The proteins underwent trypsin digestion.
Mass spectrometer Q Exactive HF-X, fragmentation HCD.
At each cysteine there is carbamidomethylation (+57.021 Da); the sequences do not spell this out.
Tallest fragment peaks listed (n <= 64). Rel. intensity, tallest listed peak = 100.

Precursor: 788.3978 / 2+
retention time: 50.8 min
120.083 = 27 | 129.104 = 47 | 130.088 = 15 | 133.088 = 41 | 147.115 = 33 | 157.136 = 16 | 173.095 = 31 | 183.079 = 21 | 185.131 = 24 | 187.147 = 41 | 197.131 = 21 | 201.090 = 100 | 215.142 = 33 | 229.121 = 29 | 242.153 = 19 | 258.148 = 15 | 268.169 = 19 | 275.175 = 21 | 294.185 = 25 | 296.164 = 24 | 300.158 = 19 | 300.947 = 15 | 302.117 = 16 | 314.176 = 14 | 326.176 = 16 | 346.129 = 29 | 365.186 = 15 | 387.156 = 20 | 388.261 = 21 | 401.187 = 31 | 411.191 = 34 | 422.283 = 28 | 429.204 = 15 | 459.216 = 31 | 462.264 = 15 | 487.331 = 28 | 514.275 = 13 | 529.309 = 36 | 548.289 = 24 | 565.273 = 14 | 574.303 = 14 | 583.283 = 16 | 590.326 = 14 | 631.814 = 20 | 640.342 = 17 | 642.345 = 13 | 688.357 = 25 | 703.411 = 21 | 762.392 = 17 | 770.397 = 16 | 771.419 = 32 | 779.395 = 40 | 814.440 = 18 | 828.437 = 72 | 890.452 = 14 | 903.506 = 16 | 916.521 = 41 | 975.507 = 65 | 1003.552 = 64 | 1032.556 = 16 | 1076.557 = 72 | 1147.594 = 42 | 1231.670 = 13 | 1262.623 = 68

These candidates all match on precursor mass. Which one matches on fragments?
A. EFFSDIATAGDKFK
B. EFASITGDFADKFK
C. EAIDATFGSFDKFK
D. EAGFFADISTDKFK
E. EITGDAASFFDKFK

Candidate C. Match counts for b and y ions: 3 for A, 3 for B, 15 for C, 5 for D and 3 for E.

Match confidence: 99%
What each peak is:
| m/z | ion |
|---|---|
| 120.083 | immonium F |
| 129.104 | y1-H2O |
| 130.088 | y1-NH3 |
| 147.115 | y1 |
| 157.136 | internal AI-CO |
| 173.095 | a2 |
| 183.079 | b2-H2O |
| 185.131 | internal AI |
| 201.090 | b2 |
| 229.121 | internal ID |
| 294.185 | y2 |
| 296.164 | b3-H2O |
| 300.158 | internal AID |
| 314.176 | b3 |
| 411.191 | b4-H2O |
| 422.283 | y3 |
| 429.204 | b4 |
| 574.303 | y10++ |
| 583.283 | b6-H2O |
| 631.814 | y11++ |
| 688.357 | y12++ |
| 771.419 | y6 |
| 779.395 | precursor-H2O++ |
| 828.437 | y7 |
| 975.507 | y8 |
| 1076.557 | y9 |
| 1147.594 | y10 |
| 1262.623 | y11 |
Further peaks fit a co-eluting peptide: ITEDLSGGVLQDVTK (2+, m/z 787.93): b2 215.142, b4 459.216, y4 462.264, y5 590.326, y6 703.411, y9 916.521, y10 1003.552, y12 1231.670